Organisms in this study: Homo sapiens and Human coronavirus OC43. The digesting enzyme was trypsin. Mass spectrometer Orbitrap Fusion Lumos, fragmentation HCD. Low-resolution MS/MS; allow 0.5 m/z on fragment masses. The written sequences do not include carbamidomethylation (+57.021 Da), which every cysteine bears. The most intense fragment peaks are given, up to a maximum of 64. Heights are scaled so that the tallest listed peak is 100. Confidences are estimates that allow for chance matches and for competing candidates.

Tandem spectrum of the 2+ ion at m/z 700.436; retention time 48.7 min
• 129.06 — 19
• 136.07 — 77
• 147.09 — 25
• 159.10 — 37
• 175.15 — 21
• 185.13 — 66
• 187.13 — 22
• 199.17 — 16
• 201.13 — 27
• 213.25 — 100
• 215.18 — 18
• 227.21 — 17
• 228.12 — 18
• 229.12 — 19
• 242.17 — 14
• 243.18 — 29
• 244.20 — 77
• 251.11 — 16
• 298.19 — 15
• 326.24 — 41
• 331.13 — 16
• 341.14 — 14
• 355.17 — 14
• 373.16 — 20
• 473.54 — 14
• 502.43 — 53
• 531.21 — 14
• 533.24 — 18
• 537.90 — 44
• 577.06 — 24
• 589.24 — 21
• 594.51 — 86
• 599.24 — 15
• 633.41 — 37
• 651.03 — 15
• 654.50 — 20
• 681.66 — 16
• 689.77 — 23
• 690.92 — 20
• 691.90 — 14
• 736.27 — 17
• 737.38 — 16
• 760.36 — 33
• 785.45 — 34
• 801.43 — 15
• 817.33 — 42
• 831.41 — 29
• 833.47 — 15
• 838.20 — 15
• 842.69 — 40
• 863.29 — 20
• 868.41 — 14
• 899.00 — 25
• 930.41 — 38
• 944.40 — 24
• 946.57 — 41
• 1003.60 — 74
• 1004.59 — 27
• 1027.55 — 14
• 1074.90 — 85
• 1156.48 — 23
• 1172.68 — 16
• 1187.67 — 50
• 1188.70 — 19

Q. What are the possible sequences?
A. VLLAGPLHILEPK [99%]

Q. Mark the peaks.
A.
y1 +K 147.09
y2 +P 244.20
y3 +E 373.16
y5 +IL 599.24
y8 +PLH 946.57
y9 +G 1003.60
y9 2+ 502.43
y10 2+ +A 537.90
y11 +L 1187.67
y11 2+ 594.51
y12 2+ +L 651.03
b2 +VL 213.25
b3 +L 326.24
b8 801.43
b10 +IL 1027.55
y1-H2O 129.06
y2-NH3 227.21
y3-H2O 355.17
a2 185.13
a3 298.19
y9 13C 1004.59
y11 13C 1188.70

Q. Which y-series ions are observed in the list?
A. y1, y2, y3, y5, y8, y9, y10, y11 and y12.